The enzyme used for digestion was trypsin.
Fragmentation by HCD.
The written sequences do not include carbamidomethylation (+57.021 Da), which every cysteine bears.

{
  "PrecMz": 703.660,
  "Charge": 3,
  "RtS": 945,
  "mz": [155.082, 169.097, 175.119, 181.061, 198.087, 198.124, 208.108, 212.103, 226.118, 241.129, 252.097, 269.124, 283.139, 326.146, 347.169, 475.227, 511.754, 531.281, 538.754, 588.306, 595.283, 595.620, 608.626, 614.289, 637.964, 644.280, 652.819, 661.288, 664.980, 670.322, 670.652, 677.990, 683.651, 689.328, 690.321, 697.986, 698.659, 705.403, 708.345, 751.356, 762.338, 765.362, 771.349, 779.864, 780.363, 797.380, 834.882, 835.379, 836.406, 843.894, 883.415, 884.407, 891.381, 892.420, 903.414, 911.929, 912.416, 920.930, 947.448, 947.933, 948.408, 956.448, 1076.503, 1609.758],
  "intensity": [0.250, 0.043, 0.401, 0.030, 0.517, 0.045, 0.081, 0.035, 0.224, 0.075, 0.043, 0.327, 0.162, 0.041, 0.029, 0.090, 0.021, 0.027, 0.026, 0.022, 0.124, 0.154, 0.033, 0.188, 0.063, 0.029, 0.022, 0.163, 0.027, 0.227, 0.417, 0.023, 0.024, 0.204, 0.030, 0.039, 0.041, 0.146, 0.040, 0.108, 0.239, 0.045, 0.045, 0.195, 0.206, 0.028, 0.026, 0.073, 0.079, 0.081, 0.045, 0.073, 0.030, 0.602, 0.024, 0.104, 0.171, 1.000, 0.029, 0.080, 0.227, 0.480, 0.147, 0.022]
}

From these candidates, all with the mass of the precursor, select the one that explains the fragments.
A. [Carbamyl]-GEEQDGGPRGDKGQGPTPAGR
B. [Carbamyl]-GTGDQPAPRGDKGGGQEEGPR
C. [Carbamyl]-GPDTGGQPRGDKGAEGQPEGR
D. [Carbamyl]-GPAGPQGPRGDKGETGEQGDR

D fits best. b and y ions matched in the spectrum: 1 for A, 1 for B, 4 for C and 18 for D.

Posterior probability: 0.99
Explained peaks: 155.082 GP internal | 169.097 PA internal | 175.119 y1+ | 198.087 b2+ | 198.124 PQ-CO internal | 226.118 PQ internal | 241.129 a3+ | 269.124 b3+ | 283.139 GPQ internal | 326.146 b4+ | 347.169 y3+ | 475.227 y4+ | 538.754 y10++ | 614.289 y18+++ | 661.288 y6+ | 670.322 y20+++ | 670.652 y20+++ iso1 | 697.986 precursor-NH3+++ | 751.356 y14++ | 762.338 y7+ | 771.349 y15-NH3++ | 779.864 y15++ | 780.363 y15++ iso1 | 834.882 y16-H2O++ | 835.379 y16-NH3++ | 843.894 y16++ | 883.415 y17-H2O++ | 891.381 y8+ | 892.420 y17++ | 911.929 y18-H2O++ | 912.416 y18-NH3++ | 920.930 y18++ | 947.448 y19-H2O++ | 947.933 y19-NH3++ | 948.408 y9+ | 956.448 y19++ | 1076.503 y10+